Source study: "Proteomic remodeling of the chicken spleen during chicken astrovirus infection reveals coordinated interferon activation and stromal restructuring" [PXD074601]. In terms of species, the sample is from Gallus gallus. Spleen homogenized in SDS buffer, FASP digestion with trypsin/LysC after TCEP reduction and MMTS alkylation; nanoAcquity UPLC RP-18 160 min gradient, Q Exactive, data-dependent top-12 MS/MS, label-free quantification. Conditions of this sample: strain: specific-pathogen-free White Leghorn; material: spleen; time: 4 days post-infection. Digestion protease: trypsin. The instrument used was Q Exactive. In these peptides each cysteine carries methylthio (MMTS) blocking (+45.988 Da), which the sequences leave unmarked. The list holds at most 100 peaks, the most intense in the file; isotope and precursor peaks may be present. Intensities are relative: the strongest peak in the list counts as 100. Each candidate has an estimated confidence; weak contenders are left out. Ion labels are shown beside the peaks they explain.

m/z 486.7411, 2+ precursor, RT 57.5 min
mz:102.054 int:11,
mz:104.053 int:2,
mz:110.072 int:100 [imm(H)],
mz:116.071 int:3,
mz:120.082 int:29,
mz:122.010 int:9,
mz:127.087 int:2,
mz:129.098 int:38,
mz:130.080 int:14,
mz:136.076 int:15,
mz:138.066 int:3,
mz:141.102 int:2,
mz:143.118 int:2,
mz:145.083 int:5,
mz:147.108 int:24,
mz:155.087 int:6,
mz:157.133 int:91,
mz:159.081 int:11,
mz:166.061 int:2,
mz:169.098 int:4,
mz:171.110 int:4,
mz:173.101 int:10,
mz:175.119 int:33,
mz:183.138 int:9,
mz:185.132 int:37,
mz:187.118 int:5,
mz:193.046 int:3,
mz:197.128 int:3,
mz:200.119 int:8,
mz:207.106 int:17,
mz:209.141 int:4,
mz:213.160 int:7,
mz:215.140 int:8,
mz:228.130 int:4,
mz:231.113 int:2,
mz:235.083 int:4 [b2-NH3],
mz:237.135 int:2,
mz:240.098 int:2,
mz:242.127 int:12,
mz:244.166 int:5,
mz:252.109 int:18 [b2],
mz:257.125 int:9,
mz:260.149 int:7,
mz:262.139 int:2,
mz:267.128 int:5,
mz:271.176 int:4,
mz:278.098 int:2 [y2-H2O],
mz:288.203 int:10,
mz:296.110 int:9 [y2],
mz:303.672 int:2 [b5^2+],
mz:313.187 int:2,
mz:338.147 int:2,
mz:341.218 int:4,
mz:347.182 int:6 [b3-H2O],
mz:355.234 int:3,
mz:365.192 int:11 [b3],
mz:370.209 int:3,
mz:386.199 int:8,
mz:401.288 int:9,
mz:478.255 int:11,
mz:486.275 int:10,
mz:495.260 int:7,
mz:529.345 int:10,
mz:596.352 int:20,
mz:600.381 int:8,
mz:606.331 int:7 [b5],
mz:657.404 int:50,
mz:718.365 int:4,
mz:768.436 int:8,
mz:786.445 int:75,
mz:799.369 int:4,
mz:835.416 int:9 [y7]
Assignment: HNLLQACK (confidence 95%)
PTMs: only the fixed ones
Formula: C40H69N13O11S2
Monoisotopic mass: 971.4681 Da
Intensity explained: 19%
Protein match: Structural maintenance of chromosomes protein (SMC1, Q8AWB7)
Protein's organism: Gallus gallus